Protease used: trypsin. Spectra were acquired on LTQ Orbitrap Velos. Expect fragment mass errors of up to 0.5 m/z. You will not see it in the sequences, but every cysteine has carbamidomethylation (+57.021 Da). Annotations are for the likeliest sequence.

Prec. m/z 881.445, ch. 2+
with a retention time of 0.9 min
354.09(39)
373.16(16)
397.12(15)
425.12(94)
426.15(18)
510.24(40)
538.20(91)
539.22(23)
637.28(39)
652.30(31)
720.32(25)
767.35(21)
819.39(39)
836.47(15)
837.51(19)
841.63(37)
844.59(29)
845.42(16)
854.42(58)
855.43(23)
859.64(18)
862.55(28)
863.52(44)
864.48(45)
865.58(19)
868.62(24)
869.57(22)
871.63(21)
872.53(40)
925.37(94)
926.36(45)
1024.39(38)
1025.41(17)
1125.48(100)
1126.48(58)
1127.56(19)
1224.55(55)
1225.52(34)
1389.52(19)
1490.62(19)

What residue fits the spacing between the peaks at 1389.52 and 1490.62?
The step is 101.10; threonine (T) has residue mass 101.05 and matches it.

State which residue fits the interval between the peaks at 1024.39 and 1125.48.
Between the peaks lies a gap of 101.09, matching threonine (T), for which the residue mass is 101.05.

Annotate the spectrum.
373.16: y3+ +TPR, 510.24: y4+ +H, 652.30: y6+ +AA, 767.35: y7+ +D, 854.42: y8+ +S, 925.37: y9+ +A, 1024.39: y10+ +V, 1125.48: y11+ +T, 1224.55: y12+ +V, 354.09: b4+, 425.12: b5+ +A, 538.20: b6+ +I, 637.28: b7+ +V, 837.51: b9+ +TV, 1389.52: b15+, 1490.62: b16+ +T, 720.32: b8-H2O+, 819.39: b9-H2O+, 397.12: a5+, 872.53: parent-H2O++, 426.15: b5+ iso1, 539.22: b6+ iso1, 855.43: y8+ iso1, 926.36: y9+ iso1, 1025.41: y10+ iso1, 1126.48: y11+ iso1, 1225.52: y12+ iso1

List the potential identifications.
[Gln->pyro-Glu]-QQGGAIVTVASDAAHTPR, firm

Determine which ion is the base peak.
The ion y11+ accounts for m/z 1125.48: the last 11 residues (TVASDAAHTPR), charge 1+.

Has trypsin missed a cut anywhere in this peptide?
No missed sites.

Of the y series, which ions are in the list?
y3, y4, y6, y7, y8, y9, y10, y11 and y12.

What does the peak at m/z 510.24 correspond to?
The annotation at m/z 510.24 is y4+, which stands for the last 4 residues (HTPR), charge 1+.